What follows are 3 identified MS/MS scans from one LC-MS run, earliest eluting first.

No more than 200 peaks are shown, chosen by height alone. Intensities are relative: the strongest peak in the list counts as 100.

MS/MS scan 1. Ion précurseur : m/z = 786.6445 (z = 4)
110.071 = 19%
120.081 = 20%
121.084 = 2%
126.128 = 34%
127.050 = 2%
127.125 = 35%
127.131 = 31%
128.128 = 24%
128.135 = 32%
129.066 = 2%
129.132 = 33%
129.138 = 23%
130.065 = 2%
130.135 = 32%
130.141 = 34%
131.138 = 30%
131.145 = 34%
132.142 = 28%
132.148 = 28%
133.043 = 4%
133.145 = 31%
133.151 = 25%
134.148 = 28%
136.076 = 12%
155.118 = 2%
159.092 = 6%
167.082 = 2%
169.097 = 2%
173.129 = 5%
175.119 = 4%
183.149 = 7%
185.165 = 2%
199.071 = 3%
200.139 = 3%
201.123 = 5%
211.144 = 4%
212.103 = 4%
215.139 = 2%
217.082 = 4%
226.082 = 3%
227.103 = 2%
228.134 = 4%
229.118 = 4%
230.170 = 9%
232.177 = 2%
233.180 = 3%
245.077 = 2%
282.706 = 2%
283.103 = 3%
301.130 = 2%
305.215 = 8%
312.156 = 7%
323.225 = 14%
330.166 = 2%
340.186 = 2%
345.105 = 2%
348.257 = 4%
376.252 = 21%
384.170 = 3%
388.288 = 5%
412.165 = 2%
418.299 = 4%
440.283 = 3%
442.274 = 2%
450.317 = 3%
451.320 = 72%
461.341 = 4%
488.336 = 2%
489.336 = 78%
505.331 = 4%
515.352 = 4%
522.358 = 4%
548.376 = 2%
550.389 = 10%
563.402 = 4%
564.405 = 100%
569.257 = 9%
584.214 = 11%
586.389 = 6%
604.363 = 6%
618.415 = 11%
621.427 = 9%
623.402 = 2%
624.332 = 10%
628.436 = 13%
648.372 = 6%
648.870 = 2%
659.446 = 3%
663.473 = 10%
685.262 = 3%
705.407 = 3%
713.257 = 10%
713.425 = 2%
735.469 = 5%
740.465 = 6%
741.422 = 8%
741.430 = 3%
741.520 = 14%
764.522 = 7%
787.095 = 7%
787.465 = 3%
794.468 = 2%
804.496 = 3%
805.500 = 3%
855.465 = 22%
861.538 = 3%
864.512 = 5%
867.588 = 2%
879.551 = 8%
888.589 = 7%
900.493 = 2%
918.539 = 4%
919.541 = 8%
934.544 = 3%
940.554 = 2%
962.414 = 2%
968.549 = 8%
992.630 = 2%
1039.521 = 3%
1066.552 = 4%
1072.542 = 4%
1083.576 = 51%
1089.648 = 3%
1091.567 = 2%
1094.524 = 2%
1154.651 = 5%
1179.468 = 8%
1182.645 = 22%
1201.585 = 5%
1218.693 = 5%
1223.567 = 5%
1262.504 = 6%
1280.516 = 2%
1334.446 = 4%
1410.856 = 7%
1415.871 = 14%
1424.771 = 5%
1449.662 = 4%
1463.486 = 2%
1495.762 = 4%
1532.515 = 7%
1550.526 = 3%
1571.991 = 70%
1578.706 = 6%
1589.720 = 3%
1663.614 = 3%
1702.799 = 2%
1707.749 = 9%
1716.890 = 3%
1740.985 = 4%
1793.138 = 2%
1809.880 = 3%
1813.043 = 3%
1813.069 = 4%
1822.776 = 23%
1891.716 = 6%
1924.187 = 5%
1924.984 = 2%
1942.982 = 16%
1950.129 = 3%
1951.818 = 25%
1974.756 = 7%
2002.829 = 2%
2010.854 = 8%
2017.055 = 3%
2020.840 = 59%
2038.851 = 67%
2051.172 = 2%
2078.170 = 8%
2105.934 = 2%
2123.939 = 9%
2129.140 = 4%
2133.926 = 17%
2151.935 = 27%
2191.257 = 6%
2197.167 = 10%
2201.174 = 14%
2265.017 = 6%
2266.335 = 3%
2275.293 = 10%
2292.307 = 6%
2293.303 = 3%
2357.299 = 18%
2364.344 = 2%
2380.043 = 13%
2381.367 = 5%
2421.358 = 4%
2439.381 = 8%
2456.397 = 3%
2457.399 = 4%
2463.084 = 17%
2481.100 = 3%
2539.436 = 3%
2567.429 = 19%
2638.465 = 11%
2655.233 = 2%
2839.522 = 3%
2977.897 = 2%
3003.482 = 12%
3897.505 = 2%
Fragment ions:
451.320 y1 +K[TMTpro]
564.405 y2 +I
282.706 y2(2+)
663.473 y3 +V
764.522 y4 +T
879.551 y5 +D
992.630 y6 +L
1942.982 y14
2655.233 y21
376.252 b1 +[TMTpro]-A
489.336 b2 +I
586.389 b3 +P
740.465 b5 +PG
900.493 b6 +C[Carbamidomethyl]
1072.542 b8 +GD
1201.585 b9 +E
1449.662 b11 +PE[Cation:Na]
1578.706 b12 +E
1707.749 b13 +E
1822.776 b14 +D
1951.818 b15 +E
2038.851 b16 +S
2151.935 b17 +I
2265.017 b18 +L
2380.043 b19 +D
2481.100 b20 +T
861.538 y5-18
1924.984 y14-18
2020.840 b16-18
2133.926 b17-18
2463.084 b20-18
348.257 a1
461.341 a2
2010.854 a16
2123.939 a17
173.129 int. SI-28
183.149 int. IP-28
199.071 int. ES-18
201.123 int. SI
211.144 int. IP
217.082 int. ES
227.103 int. EP
229.118 int. LD
245.077 int. DE
312.156 int. ESI-18
330.166 int. ESI
412.165 int. PPGC[Carbamidomethyl]
584.214 int. PPGC[Carbamidomethyl]GD
133.043 imm. C(cam)
305.215 tag ion
126.128 tag reporter
127.125 tag reporter
127.131 tag reporter
128.128 tag reporter
128.135 tag reporter
129.132 tag reporter
129.138 tag reporter
130.135 tag reporter
130.141 tag reporter
131.138 tag reporter
131.145 tag reporter
132.142 tag reporter
132.148 tag reporter
133.145 tag reporter
133.151 tag reporter
134.148 tag reporter
Leading candidate: [TMTpro]-AIPPGC[Carbamidomethyl]GDEPEEEDESILDTVIK[TMTpro], carrying a sodium ion in place of a proton (+21.982 Da) at an undetermined site
Assignment confidence: highly likely
Other possibilities: none in contention
Protein: Complexin-1 (Cplx1, P63041)
Protein positions: 100-122

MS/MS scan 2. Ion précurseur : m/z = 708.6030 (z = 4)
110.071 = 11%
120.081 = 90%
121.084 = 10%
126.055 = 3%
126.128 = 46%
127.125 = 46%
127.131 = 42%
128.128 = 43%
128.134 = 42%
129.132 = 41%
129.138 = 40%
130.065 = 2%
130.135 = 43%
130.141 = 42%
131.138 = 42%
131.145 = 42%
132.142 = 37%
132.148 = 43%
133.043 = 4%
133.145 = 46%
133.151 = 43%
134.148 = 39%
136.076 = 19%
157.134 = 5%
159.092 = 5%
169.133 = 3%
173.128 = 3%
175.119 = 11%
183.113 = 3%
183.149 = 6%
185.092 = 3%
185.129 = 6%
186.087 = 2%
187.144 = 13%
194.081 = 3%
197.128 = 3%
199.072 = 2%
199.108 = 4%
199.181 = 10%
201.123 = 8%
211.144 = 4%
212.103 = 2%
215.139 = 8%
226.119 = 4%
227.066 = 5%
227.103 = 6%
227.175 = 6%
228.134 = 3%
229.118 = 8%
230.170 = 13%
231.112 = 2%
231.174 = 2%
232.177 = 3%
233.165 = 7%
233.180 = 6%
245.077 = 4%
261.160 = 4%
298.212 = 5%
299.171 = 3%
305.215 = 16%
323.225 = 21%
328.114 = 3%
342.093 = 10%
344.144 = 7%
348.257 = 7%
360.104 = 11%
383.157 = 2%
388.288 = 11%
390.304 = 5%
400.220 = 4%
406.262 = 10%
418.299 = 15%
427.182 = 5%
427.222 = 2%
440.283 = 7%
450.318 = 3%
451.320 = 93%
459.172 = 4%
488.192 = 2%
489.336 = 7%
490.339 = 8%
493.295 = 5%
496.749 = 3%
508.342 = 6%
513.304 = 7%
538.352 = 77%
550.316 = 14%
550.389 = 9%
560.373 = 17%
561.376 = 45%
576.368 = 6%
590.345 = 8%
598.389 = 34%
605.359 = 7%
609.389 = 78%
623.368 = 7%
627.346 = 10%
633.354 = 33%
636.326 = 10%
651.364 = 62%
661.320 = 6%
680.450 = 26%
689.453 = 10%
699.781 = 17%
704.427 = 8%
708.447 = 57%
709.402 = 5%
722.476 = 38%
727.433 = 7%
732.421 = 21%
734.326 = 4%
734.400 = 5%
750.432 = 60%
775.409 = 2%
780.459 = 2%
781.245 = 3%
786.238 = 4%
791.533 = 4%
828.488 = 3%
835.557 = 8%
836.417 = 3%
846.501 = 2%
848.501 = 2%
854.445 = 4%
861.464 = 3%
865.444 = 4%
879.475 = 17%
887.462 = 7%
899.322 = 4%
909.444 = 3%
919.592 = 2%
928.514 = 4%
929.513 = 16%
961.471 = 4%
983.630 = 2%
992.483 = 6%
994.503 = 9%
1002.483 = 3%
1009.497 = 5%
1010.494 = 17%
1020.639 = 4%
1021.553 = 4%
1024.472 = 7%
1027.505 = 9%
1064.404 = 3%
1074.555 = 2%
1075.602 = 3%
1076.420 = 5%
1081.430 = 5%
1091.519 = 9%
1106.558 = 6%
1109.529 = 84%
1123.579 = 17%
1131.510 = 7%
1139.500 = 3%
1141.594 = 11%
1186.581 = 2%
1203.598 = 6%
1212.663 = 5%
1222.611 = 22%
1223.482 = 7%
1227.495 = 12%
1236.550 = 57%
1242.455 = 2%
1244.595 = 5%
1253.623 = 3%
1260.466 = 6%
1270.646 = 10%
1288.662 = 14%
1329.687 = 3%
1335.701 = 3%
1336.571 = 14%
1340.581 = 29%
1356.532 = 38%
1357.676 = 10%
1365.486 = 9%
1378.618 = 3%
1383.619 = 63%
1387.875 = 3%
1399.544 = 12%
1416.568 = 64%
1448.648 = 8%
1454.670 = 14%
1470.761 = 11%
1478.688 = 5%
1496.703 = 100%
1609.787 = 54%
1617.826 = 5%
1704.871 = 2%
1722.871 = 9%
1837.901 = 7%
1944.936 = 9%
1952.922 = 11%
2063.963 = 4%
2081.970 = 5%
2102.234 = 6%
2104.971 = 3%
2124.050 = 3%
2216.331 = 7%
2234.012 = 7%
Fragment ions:
451.320 y1 +K[TMTpro]
598.389 y2 +F
727.433 y3 +E
887.462 y4 +C[Carbamidomethyl]
1024.472 y5 +D[Cation:Na]
1139.500 y6 +D
1236.550 y7 +P
1383.619 y8 +F
1496.703 y9 +I
1609.787 y10 +I
1722.871 y11 +L
1837.901 y12 +D
1952.922 y13 +D
2081.970 y14 +E
406.262 b1 +[TMTpro]-T
493.295 b2 +S
550.316 b3 +G
651.364 b4 +T
750.432 b5 +V
879.475 b6 +E
994.503 b7 +D
1109.529 b8 +D
1222.611 b9 +L
1335.701 b10 +I
1944.936 b15
2104.971 b16 +C[Carbamidomethyl]
2234.012 b17 +E
1478.688 y9-18
1704.871 y11-18
2063.963 y14-18
633.354 b4-18
732.421 b5-18
861.464 b6-18
1091.519 b8-18
623.368 a4
173.128 int. TV-28
183.113 int. TV-18
199.181 int. LI-28
201.123 int. TV
227.066 int. ED-18
227.175 int. LI
229.118 int. VE
233.165 int. IF-28
245.077 int. ED
261.160 int. IF
342.093 int. EDD-18
344.144 int. VED
360.104 int. EDD
459.172 int. VEDD
786.238 int. PDD[Cation:Na]C[Carbamidomethyl]EF
120.081 imm. F
133.043 imm. C(cam)
305.215 tag ion
126.128 tag reporter
127.125 tag reporter
127.131 tag reporter
128.128 tag reporter
128.134 tag reporter
129.132 tag reporter
129.138 tag reporter
130.135 tag reporter
130.141 tag reporter
131.138 tag reporter
131.145 tag reporter
132.142 tag reporter
132.148 tag reporter
133.145 tag reporter
133.151 tag reporter
134.148 tag reporter
121.084 imm. F M+1
Leading candidate: [TMTpro]-TSGTVEDDLIIFPDDC[Carbamidomethyl]EFK[TMTpro] plus a sodium ion in place of a proton (+21.982 Da), site not determined
Assignment confidence: highly likely
Other possibilities: none in contention
Protein: Proteasomal ubiquitin receptor ADRM1 (Adrm1, Q9JMB5)
Protein positions: 65-83

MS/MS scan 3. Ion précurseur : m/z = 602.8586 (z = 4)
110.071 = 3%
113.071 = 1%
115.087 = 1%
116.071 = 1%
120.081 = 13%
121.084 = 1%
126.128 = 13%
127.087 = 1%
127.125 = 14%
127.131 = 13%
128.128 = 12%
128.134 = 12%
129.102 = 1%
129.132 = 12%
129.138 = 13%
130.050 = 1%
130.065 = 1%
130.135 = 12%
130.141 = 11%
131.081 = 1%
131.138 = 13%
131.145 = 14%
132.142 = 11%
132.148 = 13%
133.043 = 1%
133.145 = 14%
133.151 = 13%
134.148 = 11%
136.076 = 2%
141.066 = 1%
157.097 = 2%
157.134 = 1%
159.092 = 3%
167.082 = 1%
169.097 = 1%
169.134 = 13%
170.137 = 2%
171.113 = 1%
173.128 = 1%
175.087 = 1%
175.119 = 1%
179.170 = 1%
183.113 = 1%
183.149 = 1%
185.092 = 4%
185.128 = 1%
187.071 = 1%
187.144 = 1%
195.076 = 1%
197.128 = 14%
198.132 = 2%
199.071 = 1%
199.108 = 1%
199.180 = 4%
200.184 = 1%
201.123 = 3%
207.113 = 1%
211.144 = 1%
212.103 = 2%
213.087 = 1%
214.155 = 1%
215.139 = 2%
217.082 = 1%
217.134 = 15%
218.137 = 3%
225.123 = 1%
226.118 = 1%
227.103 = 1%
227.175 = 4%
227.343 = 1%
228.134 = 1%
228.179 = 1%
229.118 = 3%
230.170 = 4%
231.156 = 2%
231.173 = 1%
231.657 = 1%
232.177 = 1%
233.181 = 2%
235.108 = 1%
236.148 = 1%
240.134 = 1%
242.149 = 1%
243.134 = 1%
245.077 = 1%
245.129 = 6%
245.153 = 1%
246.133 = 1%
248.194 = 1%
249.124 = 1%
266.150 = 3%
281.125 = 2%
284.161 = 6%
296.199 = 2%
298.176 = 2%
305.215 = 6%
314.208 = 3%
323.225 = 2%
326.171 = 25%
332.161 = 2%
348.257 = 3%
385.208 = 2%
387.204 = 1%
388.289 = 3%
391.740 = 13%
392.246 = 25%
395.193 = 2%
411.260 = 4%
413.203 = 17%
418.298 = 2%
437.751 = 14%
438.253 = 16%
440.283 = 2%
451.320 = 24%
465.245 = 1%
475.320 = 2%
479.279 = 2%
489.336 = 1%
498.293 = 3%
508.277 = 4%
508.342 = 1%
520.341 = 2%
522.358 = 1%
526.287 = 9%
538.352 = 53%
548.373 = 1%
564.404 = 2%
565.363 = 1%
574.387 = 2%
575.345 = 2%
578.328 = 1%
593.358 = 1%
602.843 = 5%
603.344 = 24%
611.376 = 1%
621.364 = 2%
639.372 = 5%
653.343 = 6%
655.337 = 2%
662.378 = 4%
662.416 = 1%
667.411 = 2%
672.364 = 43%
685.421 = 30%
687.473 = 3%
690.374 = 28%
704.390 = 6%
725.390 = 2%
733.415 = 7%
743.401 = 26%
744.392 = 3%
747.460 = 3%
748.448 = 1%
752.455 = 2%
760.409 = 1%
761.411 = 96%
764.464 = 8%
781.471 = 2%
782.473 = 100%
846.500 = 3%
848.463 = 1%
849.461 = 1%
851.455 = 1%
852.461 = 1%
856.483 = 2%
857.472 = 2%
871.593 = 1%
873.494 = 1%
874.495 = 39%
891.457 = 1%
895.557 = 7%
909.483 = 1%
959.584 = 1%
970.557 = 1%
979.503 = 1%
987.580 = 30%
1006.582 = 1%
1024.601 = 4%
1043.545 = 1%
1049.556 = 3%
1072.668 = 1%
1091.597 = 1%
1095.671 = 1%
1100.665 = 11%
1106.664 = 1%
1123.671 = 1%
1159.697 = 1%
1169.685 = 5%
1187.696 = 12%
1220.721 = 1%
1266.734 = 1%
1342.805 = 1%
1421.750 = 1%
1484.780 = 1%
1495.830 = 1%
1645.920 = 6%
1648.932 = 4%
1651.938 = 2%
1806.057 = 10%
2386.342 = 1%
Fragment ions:
451.320 y1 +K[TMTpro]
538.352 y2 +S
685.421 y3 +F
782.473 y4 +P
391.740 y4(2+)
895.557 y5 +I
1024.601 y6 +E
1123.671 y7 +V
1220.721 y8 +P
392.246 b1 +[TMTpro]-S
690.374 b4 +PNS
761.411 b5 +A
874.495 b6 +I
987.580 b7 +L
1100.665 b8 +L
1187.696 b9 +S
520.341 y2-18
667.411 y3-18
764.464 y4-18
1006.582 y6-18
672.364 b4-18
743.401 b5-18
744.392 b5-17
856.483 b6-18
857.472 b6-17
970.557 b7-17
1169.685 b9-18
1266.734 b10-18
1495.830 b12-17
575.345 a3
662.378 a4
733.415 a5
846.500 a6
959.584 a7
1072.668 a8
1159.697 a9
157.097 int. SP-28
157.134 int. AI-28
167.082 int. SP-18
169.134 int. PV-28
173.128 int. LS-28
183.113 int. LS-18
183.149 int. IP-28
185.092 int. SP
185.128 int. AI
197.128 int. PV
199.180 int. IL-28
201.123 int. LS
207.113 int. FS-28
211.144 int. IP
212.103 int. PN
215.139 int. EI-28
217.134 int. PF-28
225.123 int. EI-18
227.175 int. IL
229.118 int. VE
235.108 int. FS
243.134 int. EI
245.129 int. PF
266.150 int. SPV-18
284.161 int. SPV
296.199 int. LLS-18
298.176 int. LSP
314.208 int. LLS
326.171 int. PVE
332.161 int. PFS
411.260 int. LLSP
413.203 int. SPVE
120.081 imm. F
305.215 tag ion
126.128 tag reporter
127.125 tag reporter
127.131 tag reporter
128.128 tag reporter
128.134 tag reporter
129.132 tag reporter
129.138 tag reporter
130.135 tag reporter
130.141 tag reporter
131.138 tag reporter
131.145 tag reporter
132.142 tag reporter
132.148 tag reporter
133.145 tag reporter
133.151 tag reporter
134.148 tag reporter
121.084 imm. F M+1
170.137 int. PV-28 M+1
198.132 int. PV M+1
200.184 int. IL-28 M+1
218.137 int. PF-28 M+1
228.179 int. IL M+1
246.133 int. PF M+1
Leading candidate: [TMTpro]-SPNSAILLSPVEIPFSK[TMTpro] as its M+1 isotope
Assignment confidence: almost certain
Other possibilities: none in contention
Modified residues: a TMTpro tag on the N-terminus and a TMTpro tag on K17
Protein: Syntabulin (Sybu, A0A8I6A508)
Protein positions: 672-688

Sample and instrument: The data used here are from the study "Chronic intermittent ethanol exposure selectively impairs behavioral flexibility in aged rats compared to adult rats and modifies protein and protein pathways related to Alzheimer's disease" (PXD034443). Species sampled: Rattus norvegicus. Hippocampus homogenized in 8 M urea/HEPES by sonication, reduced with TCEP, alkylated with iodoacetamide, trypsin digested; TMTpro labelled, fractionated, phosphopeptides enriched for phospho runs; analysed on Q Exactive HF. Recorded for this sample: material: hippocampus; time: young adult (8 weeks old at start); tmt mix: ethanol gavage and water gavage rats; fraction: 14. Proteins were digested with trypsin. The instrument in this experiment was Q Exactive HF.